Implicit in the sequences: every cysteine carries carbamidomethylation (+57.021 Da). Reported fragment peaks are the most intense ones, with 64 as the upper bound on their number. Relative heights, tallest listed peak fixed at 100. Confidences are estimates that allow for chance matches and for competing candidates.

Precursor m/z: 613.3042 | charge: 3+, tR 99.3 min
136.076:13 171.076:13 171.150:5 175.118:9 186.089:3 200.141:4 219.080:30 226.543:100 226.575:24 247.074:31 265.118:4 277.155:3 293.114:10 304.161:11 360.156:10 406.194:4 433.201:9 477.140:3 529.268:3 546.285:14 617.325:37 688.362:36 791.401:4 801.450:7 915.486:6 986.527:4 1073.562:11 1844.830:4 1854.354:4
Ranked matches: {"DMLYELSANLAALEER": "secure, 99%"}
Modifications: none | Elemental formula: C79H128N20O28S | Calculated monoisotopic mass: 1836.8928 Da | Matched intensity: 62% | Cleavages seen: 12 of 15 | Protein match: Uncharacterized protein (Ferpe_1916, H9UEM2)
Fragment ions:
y1	175.118
y2	304.161
y3	433.201
y4	546.285
y5	617.325
y6	688.362
y7	801.450
y8	915.486
y9	986.527
y10	1073.562
b2	247.074
b3	360.156
y4-NH3	529.268
a2	219.080
internal-AN	186.089
internal-YE-CO	265.118
internal-LY	277.155
internal-YE	293.114
internal-LYE	406.194
imm. Y	136.076

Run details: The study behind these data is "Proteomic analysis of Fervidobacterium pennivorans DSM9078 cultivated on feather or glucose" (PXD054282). organism=Fervidobacterium pennivorans DSM 9078. Sample details: strain: DSM 9078; genome: CP003260. Peptides were generated by digestion with trypsin. The peptides were measured on Orbitrap Exploris 480.